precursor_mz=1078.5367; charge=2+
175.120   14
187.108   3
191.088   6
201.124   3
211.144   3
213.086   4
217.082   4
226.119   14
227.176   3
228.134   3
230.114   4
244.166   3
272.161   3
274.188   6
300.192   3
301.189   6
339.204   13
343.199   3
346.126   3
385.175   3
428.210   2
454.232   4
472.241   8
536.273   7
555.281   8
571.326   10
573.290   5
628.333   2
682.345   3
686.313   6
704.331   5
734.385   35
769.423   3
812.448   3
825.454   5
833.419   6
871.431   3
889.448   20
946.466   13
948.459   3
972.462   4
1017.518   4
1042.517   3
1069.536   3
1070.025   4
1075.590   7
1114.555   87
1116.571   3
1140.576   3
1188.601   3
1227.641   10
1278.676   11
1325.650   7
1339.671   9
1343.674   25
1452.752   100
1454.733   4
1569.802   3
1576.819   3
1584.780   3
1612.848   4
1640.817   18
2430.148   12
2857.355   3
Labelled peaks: 1452.752 y13; 1114.555 y10; 734.385 y6; 1640.817 y15; 226.119 internal-PQ; 175.120 y1; 946.466 y8; 339.204 internal-PQL; 571.326 y5; 1227.641 y11; 555.281 b6-H2O; 274.188 y2; 704.331 b7; 573.290 b6; 1070.025 prec-NH3^2+; 213.086 internal-PD; 217.082 b2; 385.175 b4-H2O; 201.124 internal-SL; 1069.536 prec-H2O^2+; 187.108 internal-VS; 211.144 internal-LP; 300.192 internal-VSL
Best candidate: TDVSLGMPQLPAPDYPAEVR
Chance of being right: 0.99
Mods: none
Calculated monoisotopic mass: 2155.0620 Da
Explained intensity: 63%
Bond coverage: 11 of 19
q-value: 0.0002
Taxon: Streptomyces rimosus
Neutral mass: 2155.059 Da

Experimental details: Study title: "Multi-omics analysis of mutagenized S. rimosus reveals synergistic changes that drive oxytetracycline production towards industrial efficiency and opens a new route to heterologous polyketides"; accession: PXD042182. organism=Streptomyces rimosus subsp. rimosus. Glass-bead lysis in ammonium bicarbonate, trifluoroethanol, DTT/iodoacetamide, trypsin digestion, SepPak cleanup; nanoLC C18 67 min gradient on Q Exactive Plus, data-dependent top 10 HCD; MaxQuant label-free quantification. Sample details: material: cells. The proteins underwent trypsin digestion. Note that fragments of known charge are reported as if singly charged.